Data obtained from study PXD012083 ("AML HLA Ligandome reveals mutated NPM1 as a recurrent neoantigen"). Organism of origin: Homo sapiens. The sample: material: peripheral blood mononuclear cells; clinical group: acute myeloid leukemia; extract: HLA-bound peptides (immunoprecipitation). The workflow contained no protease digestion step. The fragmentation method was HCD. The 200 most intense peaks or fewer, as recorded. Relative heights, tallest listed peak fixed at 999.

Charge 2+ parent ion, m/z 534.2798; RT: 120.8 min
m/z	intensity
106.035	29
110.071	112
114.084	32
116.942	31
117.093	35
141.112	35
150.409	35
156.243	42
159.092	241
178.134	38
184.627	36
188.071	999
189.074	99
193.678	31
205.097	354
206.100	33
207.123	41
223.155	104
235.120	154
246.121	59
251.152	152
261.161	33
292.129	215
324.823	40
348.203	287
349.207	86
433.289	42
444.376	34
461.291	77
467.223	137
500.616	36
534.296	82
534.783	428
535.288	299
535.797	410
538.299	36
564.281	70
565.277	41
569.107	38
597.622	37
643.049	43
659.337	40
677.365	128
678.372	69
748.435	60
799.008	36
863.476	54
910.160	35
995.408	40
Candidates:
- LPHITDVSW (prob. 0.99)
Calculated monoisotopic mass: 1066.5447 Da
Explained intensity: 33%
Bond coverage: 5 of 8
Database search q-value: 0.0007
Observed mass: 1066.545 Da
Order not fixed by the main ion series: L1-H3, T5-D6
Peak annotations: y1 205.097, y2 292.129, b3 348.203, b4 461.291, b6 677.365, b8 863.476, int. HITD 467.223, int. PHITD 564.281, immonium H 110.071, immonium W 159.092, y1 13C 206.100, b3 13C 349.207, b6 13C 678.372